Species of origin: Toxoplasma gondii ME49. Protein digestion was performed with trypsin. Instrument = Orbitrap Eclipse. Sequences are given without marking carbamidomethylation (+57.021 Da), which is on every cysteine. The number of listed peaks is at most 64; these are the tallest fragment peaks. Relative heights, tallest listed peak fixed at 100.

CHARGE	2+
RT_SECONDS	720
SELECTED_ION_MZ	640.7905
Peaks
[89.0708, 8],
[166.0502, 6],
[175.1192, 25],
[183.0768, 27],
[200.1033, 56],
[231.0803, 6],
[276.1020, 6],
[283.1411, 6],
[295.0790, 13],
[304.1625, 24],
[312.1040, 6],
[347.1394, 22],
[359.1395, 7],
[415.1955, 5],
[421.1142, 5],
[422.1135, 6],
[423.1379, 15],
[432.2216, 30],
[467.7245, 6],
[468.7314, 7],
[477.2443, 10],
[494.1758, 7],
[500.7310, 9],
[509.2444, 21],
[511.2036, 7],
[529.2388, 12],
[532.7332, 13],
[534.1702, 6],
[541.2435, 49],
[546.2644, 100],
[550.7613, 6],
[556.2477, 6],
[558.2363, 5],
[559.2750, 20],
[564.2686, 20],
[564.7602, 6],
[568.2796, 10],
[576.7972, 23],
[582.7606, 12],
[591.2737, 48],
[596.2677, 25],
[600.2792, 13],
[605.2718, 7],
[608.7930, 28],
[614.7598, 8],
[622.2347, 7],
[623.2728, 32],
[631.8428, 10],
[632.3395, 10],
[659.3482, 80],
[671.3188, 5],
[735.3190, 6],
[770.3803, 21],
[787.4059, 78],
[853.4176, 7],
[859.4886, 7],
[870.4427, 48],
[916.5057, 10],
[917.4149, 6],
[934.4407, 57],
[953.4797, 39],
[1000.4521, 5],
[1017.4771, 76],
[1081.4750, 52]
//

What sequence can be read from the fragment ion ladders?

Precursor: m/z 640.7905; charge: 2+; neutral mass: 1279.566 Da.

y series from the C-terminal end, starting value H2O + H+ (19.018):
y1 175.1192: +156.1014 = R
y2 304.1625: +129.0433 = E
y3 432.2216: +128.0591 = Q
y4 546.2644: +114.0428 = N
y5 659.3482: +113.0838 = L/I
y6 787.4059: +128.0577 = Q
y7 934.4407: +147.0348 = M(+15.99)
y8 1081.4750: +147.0343 = M(+15.99)
Last y ion to MH+: 199.10 = a gap, perhaps A + Q

b ions read from the N-terminal end; the starting point is a proton (1.007):
b2 200.1033: +199.0960 = a gap, perhaps A + Q
b3 347.1394: +147.0361 = M(+15.99)
b4 494.1758: +147.0364 = M(+15.99)
b5 622.2347: +128.0589 = Q
b6 735.3190: +113.0843 = L/I

Together the steps give {199.0960}M(ox)M(ox)QLNQER, with each open stretch written as its mass. Any L could be I.

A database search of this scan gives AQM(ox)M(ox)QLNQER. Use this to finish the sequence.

- AQ: calculated 199.096, observed 199.0960
Whole peptide: calculated 1279.565 Da, measured 1279.566.

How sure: confident
Fragment matches: y1+ 175.1192 | b2-NH3+ 183.0768 | b2+ 200.1033 | internal QM(ox) 276.1020 | b3-CH4SO+ 283.1411 | internal M(ox)M(ox) 295.0790 | y2+ 304.1625 | b3+ 347.1394 | y3-NH3+ 415.1955 | internal QM(ox)M(ox) 423.1379 | y3+ 432.2216 | y7++ 467.7245 | b4+ 494.1758 | y8-CH4SO++ 509.2444 | y4-NH3+ 529.2388 | y8-NH3++ 532.7332 | y8++ 541.2435 | y4+ 546.2644 | b5-CH4SO+ 558.2363 | y9-H2O++ 596.2677 | y9++ 605.2718 | precursor-CH4SO++ 608.7930 | b5+ 622.2347 | y5+ 659.3482 | b6-CH4SO+ 671.3188 | b6+ 735.3190 | y6-NH3+ 770.3803 | y6+ 787.4059 | y7-CH4SO+ 870.4427 | y7-NH3+ 917.4149 | y7+ 934.4407 | y8-CH4SO+ 1017.4771 | y8+ 1081.4750